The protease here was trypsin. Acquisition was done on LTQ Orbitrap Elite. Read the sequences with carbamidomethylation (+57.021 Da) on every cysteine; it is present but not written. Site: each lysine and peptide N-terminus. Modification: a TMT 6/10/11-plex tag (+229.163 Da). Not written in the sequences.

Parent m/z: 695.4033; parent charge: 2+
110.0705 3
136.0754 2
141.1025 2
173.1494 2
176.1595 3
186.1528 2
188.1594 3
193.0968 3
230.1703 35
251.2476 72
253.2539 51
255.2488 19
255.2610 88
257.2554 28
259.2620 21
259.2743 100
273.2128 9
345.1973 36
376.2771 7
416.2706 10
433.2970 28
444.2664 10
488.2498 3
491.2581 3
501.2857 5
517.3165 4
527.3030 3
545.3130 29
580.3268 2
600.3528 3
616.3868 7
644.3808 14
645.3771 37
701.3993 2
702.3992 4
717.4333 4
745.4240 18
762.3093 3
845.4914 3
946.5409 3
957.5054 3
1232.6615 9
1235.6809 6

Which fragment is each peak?
intact tag 230.1703; b1 345.1973; y1 376.2771; a2 416.2706; y2 433.2970; b2 444.2664; a3 517.3165; b3-H2O 527.3030; b3 545.3130; a4 616.3868; b4 644.3808; y4 645.3771; a5 717.4333; b5 745.4240; y6 845.4914; y7 946.5409; b7 957.5054

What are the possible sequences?
DVTVTPDGK 0.99

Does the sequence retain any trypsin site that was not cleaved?
No site was missed.

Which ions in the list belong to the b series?
b1, b2, b3, b4, b5 and b7.

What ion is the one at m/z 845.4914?
The peak at m/z 845.4914 is the ion y6, which here means the last 6 residues (VTPDGK), charge 1+.